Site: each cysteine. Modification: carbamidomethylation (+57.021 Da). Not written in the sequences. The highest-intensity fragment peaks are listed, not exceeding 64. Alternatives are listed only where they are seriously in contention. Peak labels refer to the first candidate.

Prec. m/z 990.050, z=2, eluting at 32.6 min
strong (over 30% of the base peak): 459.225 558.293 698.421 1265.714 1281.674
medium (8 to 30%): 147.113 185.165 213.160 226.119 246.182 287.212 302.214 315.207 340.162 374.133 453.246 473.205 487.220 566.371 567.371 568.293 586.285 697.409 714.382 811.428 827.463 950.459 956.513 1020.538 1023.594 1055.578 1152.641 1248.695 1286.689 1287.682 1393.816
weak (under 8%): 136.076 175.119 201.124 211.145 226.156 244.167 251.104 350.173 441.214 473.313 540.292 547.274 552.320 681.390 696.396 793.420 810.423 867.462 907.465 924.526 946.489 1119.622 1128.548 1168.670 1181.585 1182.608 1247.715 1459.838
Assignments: 147.113 (y_1) | 246.182 (y_2) | 473.313 (y_4) | 698.421 (y_6) | 827.463 (y_7) | 956.513 (y_8) | 1055.578 (y_9) | 1168.670 (y_10) | 1265.714 (y_11) | 1393.816 (y_12) | 697.409 (y_12(2+)) | 213.160 (b_2) | 586.285 (b_5) | 714.382 (b_6) | 811.428 (b_7) | 924.526 (b_8) | 1023.594 (b_9) | 1152.641 (b_10) | 1281.674 (b_11) | 867.462 (b_15(2+)) | 681.390 (y_6-NH3) | 810.423 (y_7-NH3) | 1247.715 (y_11-H2O) | 1248.695 (y_11-NH3) | 793.420 (b_7-H2O) | 185.165 (a_2) | 558.293 (a_5) | 211.145 (int. PL) | 226.119 (int. PQ) | 226.156 (int. KP) | 340.162 (int. PQN) | 374.133 (int. D[-18.0106]EF) | 453.246 (int. PQNL) | 487.220 (int. LD[-18.0106]EF) | 552.320 (int. PQNLV)
Peptide: VLD[-18.0106]EFKPLVEEPQNLVK
Confidence: favoured, 65%
Other contenders: VLDE[-18.0106]FKPLVEEPQNLVK [outside chance, 20%]
The peaks do not settle the modification site.
Measured neutral mass: 1978.085 Da

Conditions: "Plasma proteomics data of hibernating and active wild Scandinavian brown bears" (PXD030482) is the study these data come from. The analysed material came from Ursus arctos arctos. Recorded for this sample: material: blood plasma (EDTA); extract: 50K MWCO filter permeate. Digest: trypsin. The instrument was Q Exactive HF, and the fragmentation method was HCD.